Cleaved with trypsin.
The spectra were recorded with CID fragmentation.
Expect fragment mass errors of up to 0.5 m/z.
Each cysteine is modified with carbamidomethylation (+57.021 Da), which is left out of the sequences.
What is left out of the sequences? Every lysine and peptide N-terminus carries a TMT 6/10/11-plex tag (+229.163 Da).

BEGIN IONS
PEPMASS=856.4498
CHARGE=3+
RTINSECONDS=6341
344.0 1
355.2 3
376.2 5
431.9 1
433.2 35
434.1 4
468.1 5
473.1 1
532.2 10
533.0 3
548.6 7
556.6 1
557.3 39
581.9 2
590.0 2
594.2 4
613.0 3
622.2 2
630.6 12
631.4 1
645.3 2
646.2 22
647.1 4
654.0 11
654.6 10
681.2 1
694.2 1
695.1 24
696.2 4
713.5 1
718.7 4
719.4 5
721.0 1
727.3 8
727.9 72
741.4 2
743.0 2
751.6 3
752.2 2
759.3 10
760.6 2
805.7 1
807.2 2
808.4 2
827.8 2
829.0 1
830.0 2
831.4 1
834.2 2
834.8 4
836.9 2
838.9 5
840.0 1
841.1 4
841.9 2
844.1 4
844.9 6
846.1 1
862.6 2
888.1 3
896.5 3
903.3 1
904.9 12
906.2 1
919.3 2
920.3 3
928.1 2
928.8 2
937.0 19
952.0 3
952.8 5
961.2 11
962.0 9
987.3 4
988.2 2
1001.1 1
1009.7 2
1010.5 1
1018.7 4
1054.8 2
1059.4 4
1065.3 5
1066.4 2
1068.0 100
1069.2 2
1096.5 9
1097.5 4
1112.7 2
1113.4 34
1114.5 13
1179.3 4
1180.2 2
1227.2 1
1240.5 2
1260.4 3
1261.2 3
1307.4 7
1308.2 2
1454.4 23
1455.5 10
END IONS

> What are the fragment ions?
376.2 = y1, 433.2 = y2, 532.2 = y3, 646.2 = y4, 759.3 = y5, 1113.4 = y8, 557.3 = y8 2+, 1260.4 = y9, 630.6 = y9 2+, 808.4 = y12 2+, 937.0 = y14 2+, 987.3 = y15 2+, 594.2 = b3, 695.1 = b4, 1065.3 = b7, 1179.3 = b8, 1307.4 = b9, 654.0 = b9 2+, 1454.4 = b10, 727.9 = b10 2+, 904.9 = b13 2+, 961.2 = b14 2+, 1068.0 = b16 2+, 1096.5 = b17 2+, 718.7 = b10-H2O 2+, 434.1 = y2 isotope, 533.0 = y3 isotope, 647.1 = y4 isotope, 696.2 = b4 isotope, 1066.4 = b7 isotope, 1114.5 = y8 isotope, 1180.2 = b8 isotope, 1308.2 = b9 isotope, 1455.5 = b10 isotope

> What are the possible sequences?
NSYTPCLNQFPQELNVGK - firm, 99%

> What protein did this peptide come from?
Protein unc-13 homolog A (Unc13a, Q4KUS2), residues 1073 to 1090.

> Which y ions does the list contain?
y1, y2, y3, y4, y5, y8, y9, y12, y14 and y15.